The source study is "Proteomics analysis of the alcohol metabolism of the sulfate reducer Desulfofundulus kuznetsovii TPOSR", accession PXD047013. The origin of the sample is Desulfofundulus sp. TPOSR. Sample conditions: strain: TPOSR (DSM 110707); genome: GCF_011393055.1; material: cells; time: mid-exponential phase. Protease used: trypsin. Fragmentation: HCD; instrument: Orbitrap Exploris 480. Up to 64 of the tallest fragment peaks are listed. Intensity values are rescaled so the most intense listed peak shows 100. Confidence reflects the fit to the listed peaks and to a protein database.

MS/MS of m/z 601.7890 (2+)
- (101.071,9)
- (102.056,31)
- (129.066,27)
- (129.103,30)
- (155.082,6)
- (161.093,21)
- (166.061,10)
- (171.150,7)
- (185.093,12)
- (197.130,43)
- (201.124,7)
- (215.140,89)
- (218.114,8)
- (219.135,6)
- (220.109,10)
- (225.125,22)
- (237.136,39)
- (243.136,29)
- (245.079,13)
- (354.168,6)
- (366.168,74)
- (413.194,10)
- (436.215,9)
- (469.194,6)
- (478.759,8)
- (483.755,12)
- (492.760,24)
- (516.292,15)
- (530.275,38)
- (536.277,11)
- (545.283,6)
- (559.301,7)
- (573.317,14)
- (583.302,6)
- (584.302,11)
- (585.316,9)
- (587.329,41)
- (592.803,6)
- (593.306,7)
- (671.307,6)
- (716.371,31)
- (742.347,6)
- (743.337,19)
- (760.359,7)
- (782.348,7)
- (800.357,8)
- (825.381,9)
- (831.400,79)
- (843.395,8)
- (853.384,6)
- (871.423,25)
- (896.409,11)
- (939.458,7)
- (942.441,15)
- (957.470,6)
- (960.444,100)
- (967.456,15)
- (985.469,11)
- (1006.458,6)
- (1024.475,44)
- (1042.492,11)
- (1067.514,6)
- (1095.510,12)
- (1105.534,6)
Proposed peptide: ELEDEARAAGAA 0.99
PTMs: none
Molecular formula: C48H79N15O21
Calculated mass: 1201.5575 Da
Error: +4.9 ppm
Bonds covered: 8 of 11
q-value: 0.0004
Precursor neutral mass: 1201.563 Da
Peptide ends: one end was not made by the enzyme
Order not shown by the fragments: E1-L2
Ions assigned:
mz,ion
161.093,y2
218.114,y3
516.292,y6
587.329,y7
716.371,y8
831.400,y9
960.444,y10
243.136,b2
843.395,b7
985.469,b9
1042.492,b10
942.441,y10-H2O
225.125,b2-H2O
354.168,b3-H2O
469.194,b4-H2O
825.381,b7-H2O
413.194,b7-H2O^2
896.409,b8-H2O
967.456,b9-H2O
1024.475,b10-H2O
1095.510,b11-H2O
102.056,a1
215.140,a2
957.470,a9
101.071,internal-AG-CO
129.066,internal-AG
245.079,internal-ED